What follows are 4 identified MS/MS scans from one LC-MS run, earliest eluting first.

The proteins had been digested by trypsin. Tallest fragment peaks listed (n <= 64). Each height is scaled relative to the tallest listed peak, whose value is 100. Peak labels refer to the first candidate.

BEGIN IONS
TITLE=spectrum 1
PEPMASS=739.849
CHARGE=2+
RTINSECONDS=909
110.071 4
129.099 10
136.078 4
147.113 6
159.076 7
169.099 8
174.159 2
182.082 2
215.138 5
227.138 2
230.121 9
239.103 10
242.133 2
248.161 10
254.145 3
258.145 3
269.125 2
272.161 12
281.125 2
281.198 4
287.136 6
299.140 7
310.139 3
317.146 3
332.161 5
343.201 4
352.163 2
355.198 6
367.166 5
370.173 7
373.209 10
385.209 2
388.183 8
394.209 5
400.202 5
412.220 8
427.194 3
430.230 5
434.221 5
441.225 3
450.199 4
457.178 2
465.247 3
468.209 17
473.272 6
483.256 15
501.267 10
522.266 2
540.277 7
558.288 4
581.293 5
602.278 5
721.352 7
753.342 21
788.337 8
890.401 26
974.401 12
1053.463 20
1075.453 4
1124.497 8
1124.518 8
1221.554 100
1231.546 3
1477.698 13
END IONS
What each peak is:
y1+ +K 147.11
y2+ +T 248.16
y4+ +GE 434.22
y7+ +GFD 753.34
y8+ +H 890.40
y9+ +Y 1053.46
y10+ +A 1124.50
y11+ +P 1221.55
b3+ +SGI 258.15
b4+ +P 355.20
b12+ 1231.55
y11-H2O++ 602.28
int PA 169.10
int PAY 332.16
imm(H) 110.07
imm(Y) 136.08
Leading candidate: SGIPAYHGFDGETK
Conf.: high
PTMs: none
Matched intensity: 45%
Stretches of unproven order: S1-I3, G8-D10, G11-E12

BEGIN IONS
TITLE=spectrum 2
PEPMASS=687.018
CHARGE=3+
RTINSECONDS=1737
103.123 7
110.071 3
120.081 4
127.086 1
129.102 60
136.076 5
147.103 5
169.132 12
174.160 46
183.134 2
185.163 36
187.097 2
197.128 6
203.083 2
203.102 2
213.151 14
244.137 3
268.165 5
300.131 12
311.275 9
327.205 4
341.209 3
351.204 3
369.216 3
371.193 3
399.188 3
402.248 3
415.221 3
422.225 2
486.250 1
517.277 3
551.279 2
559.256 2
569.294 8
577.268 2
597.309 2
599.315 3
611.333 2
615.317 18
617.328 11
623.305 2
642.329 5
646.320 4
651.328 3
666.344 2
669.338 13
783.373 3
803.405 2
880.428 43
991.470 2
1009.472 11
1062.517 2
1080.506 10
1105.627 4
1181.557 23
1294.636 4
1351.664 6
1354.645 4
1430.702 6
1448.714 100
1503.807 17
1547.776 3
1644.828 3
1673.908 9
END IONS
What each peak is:
y3+ +NLR 402.25
y4+ +D 517.28
y5+ +E 646.32
y6+ +H 783.37
y7+ +P 880.43
y8+ +E 1009.47
y9+ +A 1080.51
y10+ +T 1181.56
y11+ +I 1294.64
y12+ +G 1351.66
y13+ +P 1448.71
y14+ +V 1547.78
y15+ +P 1644.83
b4+ 415.22
b6+ +PV 611.33
y8-H2O+ 991.47
y9-H2O+ 1062.52
y13-H2O+ 1430.70
a2+ 185.16
int PV-CO 169.13
int PV 197.13
int PGI 268.17
int PVPG 351.20
int PGIT 369.22
int VSDP 399.19
int PGITAE 569.29
imm(H) 110.07
Leading candidate: LVSDPVPGITAEPHEDNLR
Conf.: high
PTMs: none
Matched intensity: 52%
Stretches of unproven order: L1-D4, N17-R19

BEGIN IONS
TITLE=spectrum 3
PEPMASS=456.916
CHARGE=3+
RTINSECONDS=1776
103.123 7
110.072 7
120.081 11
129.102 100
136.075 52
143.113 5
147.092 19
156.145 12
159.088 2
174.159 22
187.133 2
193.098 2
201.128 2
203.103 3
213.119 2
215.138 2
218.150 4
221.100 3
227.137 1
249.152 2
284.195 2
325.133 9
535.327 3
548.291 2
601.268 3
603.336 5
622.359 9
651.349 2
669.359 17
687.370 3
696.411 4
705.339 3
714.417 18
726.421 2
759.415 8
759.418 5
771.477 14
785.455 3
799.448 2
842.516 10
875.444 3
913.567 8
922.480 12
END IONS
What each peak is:
y2+ +AK 218.15
y5+ +GFI 535.33
y6+ +S 622.36
y7+ +H 759.42
y8+ +Y 922.48
y11++ +GLI 603.34
y1-H2O+ 129.10
a2+ 193.10
int GLI 284.20
imm(H) 110.07
imm(F) 120.08
imm(Y) 136.08
Leading candidate: YGLIYHSGFIAK
Conf.: fairly high
PTMs: none
Matched intensity: 53%
Stretches of unproven order: G2-I4, G8-I10, A11-K12

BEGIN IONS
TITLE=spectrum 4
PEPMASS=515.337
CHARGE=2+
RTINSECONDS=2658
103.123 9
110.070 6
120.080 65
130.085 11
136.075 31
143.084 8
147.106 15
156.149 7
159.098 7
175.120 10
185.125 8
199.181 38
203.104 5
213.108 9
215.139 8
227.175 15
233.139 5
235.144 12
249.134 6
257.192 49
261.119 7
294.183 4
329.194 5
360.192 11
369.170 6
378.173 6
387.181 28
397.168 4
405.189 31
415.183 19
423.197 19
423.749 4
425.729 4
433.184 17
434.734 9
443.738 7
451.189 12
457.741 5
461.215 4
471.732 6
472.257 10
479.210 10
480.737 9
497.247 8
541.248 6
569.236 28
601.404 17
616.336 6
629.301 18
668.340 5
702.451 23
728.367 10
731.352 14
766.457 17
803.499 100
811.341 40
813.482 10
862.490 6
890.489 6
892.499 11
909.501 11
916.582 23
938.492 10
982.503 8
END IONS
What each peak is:
y1+ +R 175.12
y5+ 601.40
y6+ +T 702.45
y7+ +T 803.50
y8+ +L 916.58
b2+ +IL 227.18
a2+ 199.18
Leading candidate: ILTTSLLIR
Conf.: fairly high
PTMs: none
Matched intensity: 24%
Stretches of unproven order: S5-I8